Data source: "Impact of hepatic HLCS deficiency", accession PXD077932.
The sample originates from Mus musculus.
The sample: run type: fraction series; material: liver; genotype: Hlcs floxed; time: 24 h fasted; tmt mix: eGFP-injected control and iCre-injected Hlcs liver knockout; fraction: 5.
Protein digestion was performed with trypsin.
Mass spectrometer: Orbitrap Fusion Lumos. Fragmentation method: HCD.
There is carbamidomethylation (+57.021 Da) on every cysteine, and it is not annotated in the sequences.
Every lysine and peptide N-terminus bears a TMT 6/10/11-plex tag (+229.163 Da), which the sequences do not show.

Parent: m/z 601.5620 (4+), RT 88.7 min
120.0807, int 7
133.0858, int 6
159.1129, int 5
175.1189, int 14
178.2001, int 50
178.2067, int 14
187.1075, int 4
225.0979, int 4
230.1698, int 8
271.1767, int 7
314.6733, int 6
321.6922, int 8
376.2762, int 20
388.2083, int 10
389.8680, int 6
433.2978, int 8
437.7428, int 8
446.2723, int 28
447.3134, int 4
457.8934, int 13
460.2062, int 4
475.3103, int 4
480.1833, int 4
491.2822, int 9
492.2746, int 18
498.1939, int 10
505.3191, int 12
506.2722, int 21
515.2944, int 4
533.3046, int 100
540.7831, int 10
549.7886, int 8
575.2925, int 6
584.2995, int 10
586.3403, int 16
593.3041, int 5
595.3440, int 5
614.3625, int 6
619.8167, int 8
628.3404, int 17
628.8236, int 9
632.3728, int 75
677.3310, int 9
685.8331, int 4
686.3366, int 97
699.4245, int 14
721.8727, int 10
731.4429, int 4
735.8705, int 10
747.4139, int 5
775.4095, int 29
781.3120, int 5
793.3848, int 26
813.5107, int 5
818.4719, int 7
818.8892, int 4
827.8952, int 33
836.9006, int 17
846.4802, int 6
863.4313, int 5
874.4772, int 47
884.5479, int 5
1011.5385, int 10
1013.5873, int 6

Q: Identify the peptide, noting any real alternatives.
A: NFHFVHSSADVDSVVSGTLR - very high

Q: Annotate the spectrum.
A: y1 = 175.1189, y4 = 446.2723, y5 = 533.3046, y6 = 632.3728, y7 = 731.4429, y8 = 818.4719, b2 = 491.2822, b3 = 628.3404, b3 2+ = 314.6733, b4 = 775.4095, b4 2+ = 388.2083, b5 = 874.4772, b5 2+ = 437.7428, b6 = 1011.5385, b6 2+ = 506.2722, b7 2+ = 549.7886, b8 2+ = 593.3041, b9 2+ = 628.8236, b10 2+ = 686.3366, b10 3+ = 457.8934, b11 2+ = 735.8705, b12 2+ = 793.3848, b13 2+ = 836.9006, y2-NH3 = 271.1767, y5-H2O = 515.2944, y6-H2O = 614.3625, b7-H2O 2+ = 540.7831, b8-H2O 2+ = 584.2995, b9-H2O 2+ = 619.8167, b10-H2O 2+ = 677.3310, b13-H2O 2+ = 827.8952, a4 = 747.4139, a5 = 846.4802, SV-CO internal = 159.1129, SV internal = 187.1075, HS internal = 225.0979, Imm-F = 120.0807, whole tag = 230.1698

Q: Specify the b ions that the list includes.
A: b2, b3, b4, b5, b6, b7, b8, b9, b10, b11, b12 and b13.

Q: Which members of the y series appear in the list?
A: y1, y4, y5, y6, y7 and y8.

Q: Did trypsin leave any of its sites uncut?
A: None.

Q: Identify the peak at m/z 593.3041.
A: You are looking at b8 2+ at m/z 593.3041, which corresponds to the first 8 residues (NFHFVHSS), charge 2+.